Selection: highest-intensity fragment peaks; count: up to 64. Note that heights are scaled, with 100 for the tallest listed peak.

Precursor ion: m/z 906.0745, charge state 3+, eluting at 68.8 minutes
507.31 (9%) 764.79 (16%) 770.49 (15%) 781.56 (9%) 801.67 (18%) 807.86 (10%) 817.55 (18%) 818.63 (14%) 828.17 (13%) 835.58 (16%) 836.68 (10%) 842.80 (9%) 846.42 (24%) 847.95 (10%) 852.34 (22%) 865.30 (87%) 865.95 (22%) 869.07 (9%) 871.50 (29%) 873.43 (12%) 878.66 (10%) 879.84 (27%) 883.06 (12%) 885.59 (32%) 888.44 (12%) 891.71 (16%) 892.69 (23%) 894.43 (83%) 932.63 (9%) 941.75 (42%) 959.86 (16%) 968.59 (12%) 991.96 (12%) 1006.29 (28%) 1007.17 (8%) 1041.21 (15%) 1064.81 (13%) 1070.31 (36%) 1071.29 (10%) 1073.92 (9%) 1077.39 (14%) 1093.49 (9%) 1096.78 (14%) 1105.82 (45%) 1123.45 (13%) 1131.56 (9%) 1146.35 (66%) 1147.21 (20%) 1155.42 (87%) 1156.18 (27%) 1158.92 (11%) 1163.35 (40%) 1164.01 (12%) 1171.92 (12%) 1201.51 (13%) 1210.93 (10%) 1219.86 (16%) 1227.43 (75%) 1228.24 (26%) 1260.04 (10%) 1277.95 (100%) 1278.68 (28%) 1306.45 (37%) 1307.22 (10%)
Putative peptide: DYEPLYHPDYVFDQVEQADKTGS, probability 0.99
Mods: none; Calculated mass: 2715.1977 Da; Precursor error: +1.5 ppm; Explained intensity: 40%; Bonds covered: 12 of 22; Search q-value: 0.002; Specificity: one end was not made by the enzyme; Residues the ladder does not order: D1-Y2, P4-Y6, H7-D13, Q14-V15
Assignments: 1277.95 -> b21^2, 1155.42 -> y20^2, 1227.43 -> b20^2, 1105.82 -> b18^2, 941.75 -> b15^2, 1163.35 -> b19^2, 1306.45 -> b22^2, 1070.31 -> b17^2, 1006.29 -> b16^2, 835.58 -> y8, 1219.86 -> y21^2, 770.49 -> b12^2 or y20^3, 828.17 -> b13^2, 968.59 -> y17^2, 883.06 -> b14-H2O^2, 836.68 -> y8 13C, 507.31 -> y5

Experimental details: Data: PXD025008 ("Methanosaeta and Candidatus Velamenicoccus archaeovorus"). Experimental condition: run type: fraction series; organism: Methanosaeta and Candidatus Velamenicoccus archaeovorus (enrichment culture); material: cells; medium: methanogenic medium with limonene as carbon source; fraction: gel slice 10. Peptides were generated by digestion with trypsin. MS instrument: LTQ Orbitrap Velos | fragmentation: CID. MS2 resolution: low (0.5 m/z tolerance).